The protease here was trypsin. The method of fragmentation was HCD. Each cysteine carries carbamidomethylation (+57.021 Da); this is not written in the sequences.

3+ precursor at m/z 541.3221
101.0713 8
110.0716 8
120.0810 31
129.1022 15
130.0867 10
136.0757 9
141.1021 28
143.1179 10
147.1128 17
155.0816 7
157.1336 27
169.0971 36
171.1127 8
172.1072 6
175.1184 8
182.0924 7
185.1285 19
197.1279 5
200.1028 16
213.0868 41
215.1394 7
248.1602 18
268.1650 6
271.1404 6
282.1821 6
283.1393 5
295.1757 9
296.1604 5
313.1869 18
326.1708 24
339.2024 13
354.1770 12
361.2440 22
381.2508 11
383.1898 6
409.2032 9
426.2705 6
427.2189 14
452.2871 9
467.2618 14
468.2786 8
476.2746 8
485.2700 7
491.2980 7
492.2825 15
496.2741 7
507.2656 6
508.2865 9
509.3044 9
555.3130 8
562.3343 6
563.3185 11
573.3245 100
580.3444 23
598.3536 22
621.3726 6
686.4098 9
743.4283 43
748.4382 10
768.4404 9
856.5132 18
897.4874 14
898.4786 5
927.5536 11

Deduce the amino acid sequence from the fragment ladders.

Precursor m/z 541.3221, charge 3+, neutral mass 1620.944 Da.

y series (read from the C-terminus; start 19.018, water plus a proton):
y1 147.1128: +128.0950 = K
y2 248.1602: +101.0474 = T
y3 361.2440: +113.0838 = L/I
y4 476.2746: +115.0306 = D
y5 573.3245: +97.0499 = P
y6 686.4098: +113.0853 = L/I
y7 743.4283: +57.0185 = G
y8 856.5132: +113.0849 = L/I
y9 927.5536: +71.0404 = A
Spacing between the final y ion and MH+: 694.40 = a gap that this step does not resolve

The b series is read from the N-terminus and starts from a proton (1.007):
b2 200.1028: +199.0955 = a gap that could be A + Q
b3 313.1869: +113.0841 = L/I
b4 426.2705: +113.0836 = L/I
b6 598.3536: +172.0831 = a gap that could be A + T

Given the precursor mass, the b ion at 598.3536 and the y ion at 927.5536 break bonds that are 97.05 apart: P

These singly charged ions give only part of the sequence: {199.0955}LL{172.0831}PALGLPDLTK. Any L could be I.

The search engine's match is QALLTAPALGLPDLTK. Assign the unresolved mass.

- QA: calculated 199.096, observed 199.0955
- TA: calculated 172.085, observed 172.0831
The whole peptide comes to 1620.945 Da, against 1620.944 measured.

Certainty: 99%
Annotation:
| m/z | ion |
|---|---|
| 101.0713 | a1 |
| 129.1022 | y1-H2O |
| 130.0867 | y1-NH3 |
| 141.1021 | int(AP-CO) |
| 143.1179 | int(LG-CO) |
| 147.1128 | y1 |
| 157.1336 | int(AL-CO) |
| 169.0971 | int(AP) |
| 171.1127 | int(LG) |
| 172.1072 | a2 |
| 182.0924 | b2-H2O |
| 185.1285 | int(AL) |
| 197.1279 | int(LT-H2O) |
| 200.1028 | b2 |
| 213.0868 | int(PD) |
| 215.1394 | int(LT) |
| 248.1602 | y2 |
| 268.1650 | int(GLP) |
| 282.1821 | int(PAL) |
| 295.1757 | b3-H2O |
| 296.1604 | b3-NH3 |
| 313.1869 | b3 |
| 326.1708 | int(LPD) |
| 339.2024 | int(PALG) |
| 361.2440 | y3 |
| 381.2508 | int(LGLP) |
| 383.1898 | int(GLPD) |
| 426.2705 | b4 |
| 427.2189 | int(PDLT) |
| 452.2871 | int(PALGL) |
| 476.2746 | y4 |
| 509.3044 | b5-H2O |
| 555.3130 | y5-H2O |
| 573.3245 | y5 |
| 580.3444 | b6-H2O |
| 598.3536 | b6 |
| 686.4098 | y6 |
| 743.4283 | y7 |
| 748.4382 | b8-H2O |
| 856.5132 | y8 |
| 927.5536 | y9 |